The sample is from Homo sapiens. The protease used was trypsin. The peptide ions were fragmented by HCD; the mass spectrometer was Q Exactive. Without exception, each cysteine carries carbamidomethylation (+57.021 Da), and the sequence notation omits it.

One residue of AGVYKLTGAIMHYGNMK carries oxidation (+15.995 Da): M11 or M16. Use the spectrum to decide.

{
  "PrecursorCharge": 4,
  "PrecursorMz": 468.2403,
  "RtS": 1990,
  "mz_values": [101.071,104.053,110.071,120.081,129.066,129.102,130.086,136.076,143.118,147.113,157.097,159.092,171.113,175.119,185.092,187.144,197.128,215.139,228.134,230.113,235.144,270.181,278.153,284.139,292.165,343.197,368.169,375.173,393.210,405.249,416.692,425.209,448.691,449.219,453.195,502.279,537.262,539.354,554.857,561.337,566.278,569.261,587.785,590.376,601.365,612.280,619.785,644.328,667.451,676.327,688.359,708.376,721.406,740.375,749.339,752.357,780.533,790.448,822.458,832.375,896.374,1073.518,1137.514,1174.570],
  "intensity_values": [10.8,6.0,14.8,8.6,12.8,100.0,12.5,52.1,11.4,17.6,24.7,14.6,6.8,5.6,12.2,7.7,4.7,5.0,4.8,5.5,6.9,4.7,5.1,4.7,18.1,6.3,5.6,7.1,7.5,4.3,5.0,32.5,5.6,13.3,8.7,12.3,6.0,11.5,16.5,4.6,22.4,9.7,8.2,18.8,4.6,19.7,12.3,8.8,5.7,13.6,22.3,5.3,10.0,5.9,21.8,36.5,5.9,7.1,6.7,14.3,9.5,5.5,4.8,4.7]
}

The site is M11: AGVYKLTGAIM(+15.99)HYGNMK. Evidence: y4 at 449.219, y5 at 612.280 and y6 at 749.339. Fits M11. Does not fit M16.

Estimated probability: 99%
Labelled peaks:
- a2, 101.071
- imm. M, 104.053
- imm. H, 110.071
- b2, 129.066
- y1-H2O, 129.102
- y1-NH3, 130.086
- imm. Y, 136.076
- y1, 147.113
- b3, 228.134
- int. TGA, 230.113
- y2, 278.153
- int. LTGA, 343.197
- y6 2+, 375.173
- int. YKL, 405.249
- y7-CH4SO 2+, 416.692
- y7 2+, 448.691
- y4, 449.219
- y10-CH4SO 2+, 537.262
- y10 2+, 569.261
- y11-CH4SO 2+, 587.785
- y5, 612.280
- y11 2+, 619.785
- y12-CH4SO 2+, 644.328
- y12 2+, 676.327
- y13-CH4SO 2+, 708.376
- y13 2+, 740.375
- y6, 749.339
- b8, 790.448
- y7-CH4SO, 832.375
- y7, 896.374
- y10-CH4SO, 1073.518
- y10, 1137.514
- y11-CH4SO, 1174.570